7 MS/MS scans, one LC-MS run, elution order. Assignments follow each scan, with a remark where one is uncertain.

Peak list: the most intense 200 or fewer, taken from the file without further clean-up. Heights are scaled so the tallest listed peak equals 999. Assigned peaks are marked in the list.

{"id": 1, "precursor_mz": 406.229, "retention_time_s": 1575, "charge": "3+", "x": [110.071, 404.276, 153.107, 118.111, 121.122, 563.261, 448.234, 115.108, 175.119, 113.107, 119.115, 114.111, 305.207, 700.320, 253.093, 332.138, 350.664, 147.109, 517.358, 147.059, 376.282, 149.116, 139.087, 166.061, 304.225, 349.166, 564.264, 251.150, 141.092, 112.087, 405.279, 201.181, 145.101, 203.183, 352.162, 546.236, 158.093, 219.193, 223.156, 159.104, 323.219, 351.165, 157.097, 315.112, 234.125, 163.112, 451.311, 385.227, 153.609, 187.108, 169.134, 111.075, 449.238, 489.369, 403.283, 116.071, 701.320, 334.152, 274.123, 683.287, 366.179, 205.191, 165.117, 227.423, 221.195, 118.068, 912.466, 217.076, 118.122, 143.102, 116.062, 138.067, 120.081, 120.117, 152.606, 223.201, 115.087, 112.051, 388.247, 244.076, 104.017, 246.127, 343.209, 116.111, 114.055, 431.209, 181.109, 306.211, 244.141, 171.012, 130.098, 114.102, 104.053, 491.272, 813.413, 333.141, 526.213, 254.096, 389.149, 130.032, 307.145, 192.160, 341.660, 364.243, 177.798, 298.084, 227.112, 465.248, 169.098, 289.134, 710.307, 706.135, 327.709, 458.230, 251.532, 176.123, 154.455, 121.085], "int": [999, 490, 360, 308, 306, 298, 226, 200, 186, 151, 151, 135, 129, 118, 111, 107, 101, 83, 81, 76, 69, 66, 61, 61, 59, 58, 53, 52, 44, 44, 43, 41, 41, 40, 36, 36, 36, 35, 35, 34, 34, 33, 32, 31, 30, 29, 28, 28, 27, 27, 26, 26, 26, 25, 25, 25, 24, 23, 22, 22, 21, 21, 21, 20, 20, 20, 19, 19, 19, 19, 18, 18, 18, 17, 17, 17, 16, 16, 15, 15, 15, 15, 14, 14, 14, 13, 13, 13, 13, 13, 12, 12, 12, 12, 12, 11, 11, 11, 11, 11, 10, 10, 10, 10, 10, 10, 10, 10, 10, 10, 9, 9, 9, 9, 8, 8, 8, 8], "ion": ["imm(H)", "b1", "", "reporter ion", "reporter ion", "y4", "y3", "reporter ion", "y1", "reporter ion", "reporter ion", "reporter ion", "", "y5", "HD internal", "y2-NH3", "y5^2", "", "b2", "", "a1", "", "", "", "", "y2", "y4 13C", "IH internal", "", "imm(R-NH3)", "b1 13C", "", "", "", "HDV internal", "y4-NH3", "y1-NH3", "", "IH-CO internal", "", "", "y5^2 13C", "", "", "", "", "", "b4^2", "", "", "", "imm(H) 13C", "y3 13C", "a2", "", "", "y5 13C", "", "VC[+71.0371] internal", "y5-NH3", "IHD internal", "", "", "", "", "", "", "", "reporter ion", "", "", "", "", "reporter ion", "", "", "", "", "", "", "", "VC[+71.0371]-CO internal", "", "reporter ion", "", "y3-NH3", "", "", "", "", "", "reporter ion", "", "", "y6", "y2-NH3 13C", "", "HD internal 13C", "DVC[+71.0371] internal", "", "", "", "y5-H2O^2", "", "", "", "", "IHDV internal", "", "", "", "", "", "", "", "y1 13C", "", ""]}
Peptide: [+304.2054]-VIHDVC[+71.0371]R, good, 90%
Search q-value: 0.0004
Observed mass: 1215.665 Da

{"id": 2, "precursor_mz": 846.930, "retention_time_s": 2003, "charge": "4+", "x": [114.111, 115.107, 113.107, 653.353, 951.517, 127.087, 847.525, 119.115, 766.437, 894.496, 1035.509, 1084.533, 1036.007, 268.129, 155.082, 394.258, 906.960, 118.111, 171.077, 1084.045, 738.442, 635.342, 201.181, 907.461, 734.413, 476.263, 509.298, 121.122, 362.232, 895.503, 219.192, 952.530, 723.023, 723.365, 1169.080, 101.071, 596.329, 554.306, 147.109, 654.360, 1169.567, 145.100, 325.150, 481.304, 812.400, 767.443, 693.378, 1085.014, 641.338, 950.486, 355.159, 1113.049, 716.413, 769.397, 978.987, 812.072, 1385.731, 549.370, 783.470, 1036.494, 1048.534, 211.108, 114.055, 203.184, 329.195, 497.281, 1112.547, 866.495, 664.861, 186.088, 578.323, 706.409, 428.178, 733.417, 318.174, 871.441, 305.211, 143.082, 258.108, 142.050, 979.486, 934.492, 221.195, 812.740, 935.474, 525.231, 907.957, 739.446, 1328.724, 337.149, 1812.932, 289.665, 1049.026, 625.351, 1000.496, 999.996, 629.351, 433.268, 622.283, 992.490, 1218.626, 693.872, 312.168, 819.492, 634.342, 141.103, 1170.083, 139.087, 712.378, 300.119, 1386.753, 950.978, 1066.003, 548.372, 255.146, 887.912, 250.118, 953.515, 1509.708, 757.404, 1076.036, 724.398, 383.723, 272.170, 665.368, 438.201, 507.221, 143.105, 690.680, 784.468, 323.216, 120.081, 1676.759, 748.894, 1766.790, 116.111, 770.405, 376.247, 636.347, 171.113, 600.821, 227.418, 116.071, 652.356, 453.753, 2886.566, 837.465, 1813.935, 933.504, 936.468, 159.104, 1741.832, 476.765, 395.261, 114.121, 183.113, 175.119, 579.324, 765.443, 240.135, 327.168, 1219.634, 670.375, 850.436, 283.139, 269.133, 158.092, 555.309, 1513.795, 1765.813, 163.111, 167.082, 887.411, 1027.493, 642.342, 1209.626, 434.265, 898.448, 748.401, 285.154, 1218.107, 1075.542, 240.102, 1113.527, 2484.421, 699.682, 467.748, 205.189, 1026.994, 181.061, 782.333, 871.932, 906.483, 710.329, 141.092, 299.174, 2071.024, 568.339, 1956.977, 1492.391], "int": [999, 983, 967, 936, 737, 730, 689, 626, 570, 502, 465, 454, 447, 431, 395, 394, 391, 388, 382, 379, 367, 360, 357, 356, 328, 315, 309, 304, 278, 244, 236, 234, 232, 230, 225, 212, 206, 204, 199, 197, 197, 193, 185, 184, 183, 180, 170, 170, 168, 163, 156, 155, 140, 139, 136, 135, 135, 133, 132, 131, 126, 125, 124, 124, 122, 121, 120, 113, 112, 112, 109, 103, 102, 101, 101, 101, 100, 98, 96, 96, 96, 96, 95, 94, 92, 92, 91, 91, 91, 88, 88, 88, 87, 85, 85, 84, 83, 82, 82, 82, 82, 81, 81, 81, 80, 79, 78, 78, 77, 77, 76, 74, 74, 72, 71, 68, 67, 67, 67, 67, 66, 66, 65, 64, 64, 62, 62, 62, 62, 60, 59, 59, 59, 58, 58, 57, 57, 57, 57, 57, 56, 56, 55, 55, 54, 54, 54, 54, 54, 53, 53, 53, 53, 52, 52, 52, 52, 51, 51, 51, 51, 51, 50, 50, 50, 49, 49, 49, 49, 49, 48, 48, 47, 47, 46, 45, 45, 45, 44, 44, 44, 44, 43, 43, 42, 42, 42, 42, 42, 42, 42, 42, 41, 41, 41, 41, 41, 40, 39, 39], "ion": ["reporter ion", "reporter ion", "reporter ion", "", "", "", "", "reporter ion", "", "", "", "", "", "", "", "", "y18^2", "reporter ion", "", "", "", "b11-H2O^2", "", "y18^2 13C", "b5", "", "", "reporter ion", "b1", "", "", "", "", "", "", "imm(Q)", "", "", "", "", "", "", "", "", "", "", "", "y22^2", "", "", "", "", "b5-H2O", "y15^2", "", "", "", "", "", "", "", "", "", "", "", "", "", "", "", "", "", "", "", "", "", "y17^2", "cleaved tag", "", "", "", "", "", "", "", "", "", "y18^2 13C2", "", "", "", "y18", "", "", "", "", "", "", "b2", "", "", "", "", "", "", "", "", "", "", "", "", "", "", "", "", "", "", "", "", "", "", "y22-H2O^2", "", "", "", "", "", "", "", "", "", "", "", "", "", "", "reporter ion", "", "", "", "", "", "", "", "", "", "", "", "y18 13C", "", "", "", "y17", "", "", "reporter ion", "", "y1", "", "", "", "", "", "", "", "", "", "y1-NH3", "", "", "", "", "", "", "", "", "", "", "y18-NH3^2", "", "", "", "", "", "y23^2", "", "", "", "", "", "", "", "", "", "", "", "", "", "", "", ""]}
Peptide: [+304.2054]-GAIGMP[+15.9949]GRVGAP[+15.9949]GDAGM[+15.9949]SIIGPRGP[+15.9949]P[+15.9949]GQP[+15.9949]GTR, speculative, 15% / [+304.2054]-GAIGMP[+15.9949]GRVGAP[+15.9949]GDAGM[+15.9949]SIIGP[+15.9949]RGPP[+15.9949]GQP[+15.9949]GTR, speculative, 15%
The fragments leave the site open.
Observed mass: 3383.691 Da

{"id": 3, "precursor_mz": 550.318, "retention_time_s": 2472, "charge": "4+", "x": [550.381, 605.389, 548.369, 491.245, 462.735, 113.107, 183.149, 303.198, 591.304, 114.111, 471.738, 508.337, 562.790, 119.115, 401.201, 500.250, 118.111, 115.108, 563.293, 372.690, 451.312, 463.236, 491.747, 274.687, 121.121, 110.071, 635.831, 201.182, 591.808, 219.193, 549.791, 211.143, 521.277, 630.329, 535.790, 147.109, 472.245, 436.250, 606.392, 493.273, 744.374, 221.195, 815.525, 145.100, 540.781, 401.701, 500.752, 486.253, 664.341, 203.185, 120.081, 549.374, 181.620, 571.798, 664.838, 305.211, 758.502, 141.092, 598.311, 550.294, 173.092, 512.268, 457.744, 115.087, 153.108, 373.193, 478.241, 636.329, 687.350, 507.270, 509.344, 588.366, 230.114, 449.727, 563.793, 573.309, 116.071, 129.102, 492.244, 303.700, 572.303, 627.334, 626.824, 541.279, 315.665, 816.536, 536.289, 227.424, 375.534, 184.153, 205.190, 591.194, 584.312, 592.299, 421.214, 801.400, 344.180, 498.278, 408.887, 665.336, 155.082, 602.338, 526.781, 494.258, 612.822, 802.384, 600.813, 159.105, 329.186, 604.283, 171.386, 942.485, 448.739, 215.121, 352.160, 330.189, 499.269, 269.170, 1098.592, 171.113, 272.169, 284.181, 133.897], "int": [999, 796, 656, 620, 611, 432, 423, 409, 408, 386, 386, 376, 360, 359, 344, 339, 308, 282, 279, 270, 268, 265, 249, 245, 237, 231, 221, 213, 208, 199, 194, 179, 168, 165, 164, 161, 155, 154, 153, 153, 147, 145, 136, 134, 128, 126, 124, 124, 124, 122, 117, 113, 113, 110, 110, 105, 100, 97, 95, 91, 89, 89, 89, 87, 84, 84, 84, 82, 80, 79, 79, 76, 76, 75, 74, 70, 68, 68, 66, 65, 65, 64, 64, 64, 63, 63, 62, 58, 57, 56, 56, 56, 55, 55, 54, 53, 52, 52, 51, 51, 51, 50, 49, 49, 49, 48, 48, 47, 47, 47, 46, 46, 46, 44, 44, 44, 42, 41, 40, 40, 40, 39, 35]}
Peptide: no reliable match
Observed mass: 2197.243 Da

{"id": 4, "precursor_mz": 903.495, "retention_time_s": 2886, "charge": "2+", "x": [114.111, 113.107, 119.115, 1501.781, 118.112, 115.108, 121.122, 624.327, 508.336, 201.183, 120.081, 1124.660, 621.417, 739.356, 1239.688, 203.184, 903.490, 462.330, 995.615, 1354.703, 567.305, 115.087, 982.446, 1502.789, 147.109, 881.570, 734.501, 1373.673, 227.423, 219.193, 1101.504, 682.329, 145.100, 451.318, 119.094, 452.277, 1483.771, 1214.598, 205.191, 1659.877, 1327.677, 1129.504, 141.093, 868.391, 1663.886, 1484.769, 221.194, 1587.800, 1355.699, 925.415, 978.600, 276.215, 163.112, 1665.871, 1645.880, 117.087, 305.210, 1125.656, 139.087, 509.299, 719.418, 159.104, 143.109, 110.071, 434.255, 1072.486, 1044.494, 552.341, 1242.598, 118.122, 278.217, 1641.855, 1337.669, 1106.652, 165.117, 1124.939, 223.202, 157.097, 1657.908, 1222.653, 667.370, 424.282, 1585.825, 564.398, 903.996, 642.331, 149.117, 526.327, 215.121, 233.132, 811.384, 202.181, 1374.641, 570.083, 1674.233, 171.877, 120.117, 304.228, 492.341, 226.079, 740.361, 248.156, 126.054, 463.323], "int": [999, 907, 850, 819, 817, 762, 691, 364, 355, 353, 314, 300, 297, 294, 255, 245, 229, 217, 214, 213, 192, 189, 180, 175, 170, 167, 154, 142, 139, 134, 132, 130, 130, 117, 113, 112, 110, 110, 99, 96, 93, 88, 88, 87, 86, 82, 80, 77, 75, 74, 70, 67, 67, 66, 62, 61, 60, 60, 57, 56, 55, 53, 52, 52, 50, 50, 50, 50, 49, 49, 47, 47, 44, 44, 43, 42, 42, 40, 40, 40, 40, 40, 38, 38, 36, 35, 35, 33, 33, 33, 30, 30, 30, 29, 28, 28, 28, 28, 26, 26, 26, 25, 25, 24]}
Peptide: none found
Observed mass: 1804.975 Da

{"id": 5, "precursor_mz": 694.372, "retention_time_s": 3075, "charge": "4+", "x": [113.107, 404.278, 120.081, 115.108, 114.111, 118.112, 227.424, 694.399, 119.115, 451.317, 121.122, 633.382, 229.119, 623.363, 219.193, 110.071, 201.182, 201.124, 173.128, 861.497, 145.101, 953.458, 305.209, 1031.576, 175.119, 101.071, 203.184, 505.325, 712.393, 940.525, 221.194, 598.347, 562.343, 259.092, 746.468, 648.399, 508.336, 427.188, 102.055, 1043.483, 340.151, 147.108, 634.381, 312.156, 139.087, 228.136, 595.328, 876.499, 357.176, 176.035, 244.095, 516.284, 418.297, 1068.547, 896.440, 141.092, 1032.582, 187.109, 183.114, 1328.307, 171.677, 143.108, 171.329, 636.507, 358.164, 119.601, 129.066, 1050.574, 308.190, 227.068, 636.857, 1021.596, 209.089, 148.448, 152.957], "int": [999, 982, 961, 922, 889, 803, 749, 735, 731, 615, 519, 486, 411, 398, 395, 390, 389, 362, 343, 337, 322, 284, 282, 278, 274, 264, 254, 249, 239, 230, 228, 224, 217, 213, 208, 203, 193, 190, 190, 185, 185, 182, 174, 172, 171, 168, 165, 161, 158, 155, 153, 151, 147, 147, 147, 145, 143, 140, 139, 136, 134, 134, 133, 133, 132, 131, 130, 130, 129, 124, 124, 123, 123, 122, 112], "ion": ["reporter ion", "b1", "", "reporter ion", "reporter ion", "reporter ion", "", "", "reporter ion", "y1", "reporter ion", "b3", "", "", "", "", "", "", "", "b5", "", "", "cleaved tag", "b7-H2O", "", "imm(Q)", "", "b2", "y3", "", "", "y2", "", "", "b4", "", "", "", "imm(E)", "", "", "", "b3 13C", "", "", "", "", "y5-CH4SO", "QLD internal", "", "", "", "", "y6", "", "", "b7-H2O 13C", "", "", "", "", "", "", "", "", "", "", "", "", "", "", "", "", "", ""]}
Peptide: [+304.2054]-VTQLDSTVEEVSLQDINM[+15.9949]K[+304.2054] at M+1, firm, 98%
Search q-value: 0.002
Observed mass: 2773.459 Da (M+1 peak)

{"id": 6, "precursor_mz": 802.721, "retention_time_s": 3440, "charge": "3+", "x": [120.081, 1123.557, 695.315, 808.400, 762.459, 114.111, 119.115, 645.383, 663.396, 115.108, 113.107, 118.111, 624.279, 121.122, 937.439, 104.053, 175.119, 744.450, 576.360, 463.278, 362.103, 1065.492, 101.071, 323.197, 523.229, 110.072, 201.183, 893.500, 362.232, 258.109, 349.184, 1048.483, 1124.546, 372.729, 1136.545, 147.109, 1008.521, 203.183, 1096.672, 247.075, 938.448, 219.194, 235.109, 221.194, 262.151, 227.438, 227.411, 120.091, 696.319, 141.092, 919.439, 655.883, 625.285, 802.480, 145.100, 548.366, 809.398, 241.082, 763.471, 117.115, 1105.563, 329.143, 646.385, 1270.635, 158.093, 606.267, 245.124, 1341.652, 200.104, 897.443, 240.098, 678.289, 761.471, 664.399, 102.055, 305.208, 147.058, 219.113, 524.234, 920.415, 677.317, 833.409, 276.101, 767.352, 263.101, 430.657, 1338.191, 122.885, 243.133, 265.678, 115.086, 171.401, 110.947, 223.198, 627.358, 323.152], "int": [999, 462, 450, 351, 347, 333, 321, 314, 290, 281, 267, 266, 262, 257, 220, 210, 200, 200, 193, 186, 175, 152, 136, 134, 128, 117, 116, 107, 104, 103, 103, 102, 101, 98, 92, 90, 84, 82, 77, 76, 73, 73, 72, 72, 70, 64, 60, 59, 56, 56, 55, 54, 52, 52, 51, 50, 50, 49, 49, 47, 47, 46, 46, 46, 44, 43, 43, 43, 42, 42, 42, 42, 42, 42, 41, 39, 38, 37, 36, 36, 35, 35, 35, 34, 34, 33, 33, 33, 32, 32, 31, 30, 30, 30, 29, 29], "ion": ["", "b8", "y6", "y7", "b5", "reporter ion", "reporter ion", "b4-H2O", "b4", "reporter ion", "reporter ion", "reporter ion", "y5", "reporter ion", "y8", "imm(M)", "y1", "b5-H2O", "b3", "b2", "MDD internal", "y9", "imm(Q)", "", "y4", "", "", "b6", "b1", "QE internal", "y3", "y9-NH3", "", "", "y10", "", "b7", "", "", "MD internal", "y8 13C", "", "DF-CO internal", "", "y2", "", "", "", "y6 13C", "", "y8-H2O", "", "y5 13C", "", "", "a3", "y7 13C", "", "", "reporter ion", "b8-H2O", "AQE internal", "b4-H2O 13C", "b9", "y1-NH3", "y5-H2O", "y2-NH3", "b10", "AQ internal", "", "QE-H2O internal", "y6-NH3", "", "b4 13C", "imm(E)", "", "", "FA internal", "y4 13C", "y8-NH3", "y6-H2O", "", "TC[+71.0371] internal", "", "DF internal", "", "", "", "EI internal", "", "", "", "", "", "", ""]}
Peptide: [+304.2054]-GTLSVMDDFAQEIATC[+71.0371]SSR, good, 90%
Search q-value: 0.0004
Observed mass: 2405.141 Da

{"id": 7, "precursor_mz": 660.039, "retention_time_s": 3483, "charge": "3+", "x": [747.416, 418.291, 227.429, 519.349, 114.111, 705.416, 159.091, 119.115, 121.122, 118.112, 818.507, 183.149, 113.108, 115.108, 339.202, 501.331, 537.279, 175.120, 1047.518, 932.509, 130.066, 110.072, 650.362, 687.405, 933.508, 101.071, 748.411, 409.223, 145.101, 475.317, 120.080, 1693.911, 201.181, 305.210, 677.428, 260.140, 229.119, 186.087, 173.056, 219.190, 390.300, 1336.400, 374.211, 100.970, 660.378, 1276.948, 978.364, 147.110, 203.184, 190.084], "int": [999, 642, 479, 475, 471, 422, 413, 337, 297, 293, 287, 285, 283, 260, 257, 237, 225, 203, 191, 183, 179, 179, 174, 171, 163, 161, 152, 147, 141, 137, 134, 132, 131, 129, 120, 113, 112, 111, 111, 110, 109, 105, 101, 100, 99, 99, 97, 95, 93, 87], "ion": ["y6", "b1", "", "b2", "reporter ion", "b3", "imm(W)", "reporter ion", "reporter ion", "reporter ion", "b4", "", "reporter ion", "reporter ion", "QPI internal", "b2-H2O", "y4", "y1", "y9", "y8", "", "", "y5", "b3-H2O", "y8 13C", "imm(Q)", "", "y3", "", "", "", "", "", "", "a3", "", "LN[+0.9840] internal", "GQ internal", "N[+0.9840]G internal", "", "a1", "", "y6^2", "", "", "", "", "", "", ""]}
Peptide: [+304.2054]-ITWLLN[+0.9840]GQPIQYAR, good, 90%
Protein: Myosin light chain kinase, smooth muscle (MYLK, A0A452ET89)
Observed mass: 1977.095 Da

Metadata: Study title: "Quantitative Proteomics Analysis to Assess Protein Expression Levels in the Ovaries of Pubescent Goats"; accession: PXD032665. The specimen is from Capra hircus. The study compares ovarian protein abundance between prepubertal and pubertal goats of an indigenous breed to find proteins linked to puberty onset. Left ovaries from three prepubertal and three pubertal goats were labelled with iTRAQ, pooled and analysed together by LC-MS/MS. The sample: strain: Anhui white goat; material: ovary; itraq mix: prepubertal and pubertal ovaries. Proteolysis: trypsin. These spectra were measured on Q Exactive HF.